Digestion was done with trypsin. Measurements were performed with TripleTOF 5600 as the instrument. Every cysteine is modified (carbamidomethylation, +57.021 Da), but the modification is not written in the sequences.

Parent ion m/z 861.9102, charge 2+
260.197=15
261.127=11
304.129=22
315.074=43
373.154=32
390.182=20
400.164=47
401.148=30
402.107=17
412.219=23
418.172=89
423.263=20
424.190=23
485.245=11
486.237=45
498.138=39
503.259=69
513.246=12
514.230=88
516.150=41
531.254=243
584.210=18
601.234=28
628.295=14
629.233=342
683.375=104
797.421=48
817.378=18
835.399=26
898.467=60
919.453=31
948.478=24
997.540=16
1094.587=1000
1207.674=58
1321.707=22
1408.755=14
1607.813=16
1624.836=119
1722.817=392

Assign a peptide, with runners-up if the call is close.
S[Phospho]FSNIPVTNPYYIK
Chance of being right: 0.99
Not ruled out: -

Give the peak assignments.
260.20: y2, 423.26: y3, 683.38: y5, 797.42: y6, 898.47: y7, 997.54: y8, 1094.59: y9, 1207.67: y10, 1321.71: y11, 1408.76: y12, 315.07: b2, 402.11: b3, 516.15: b4, 629.23: b5, 304.13: b3-H3PO4, 418.17: b4-H3PO4, 498.14: b4-H2O, 531.25: b5-H3PO4, 601.23: a5, 1722.82: p, 412.22: int SNIP, 424.19: int PYY

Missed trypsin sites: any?
No site was missed.

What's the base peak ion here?
Ion y9 is the peak at m/z 1094.587: the last 9 residues (PVTNPYYIK), charge 1+.

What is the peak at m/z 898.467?
The peak at m/z 898.467 belongs to y7, i.e. the last 7 residues (TNPYYIK), charge 1+.

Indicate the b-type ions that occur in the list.
b2, b3, b4 and b5.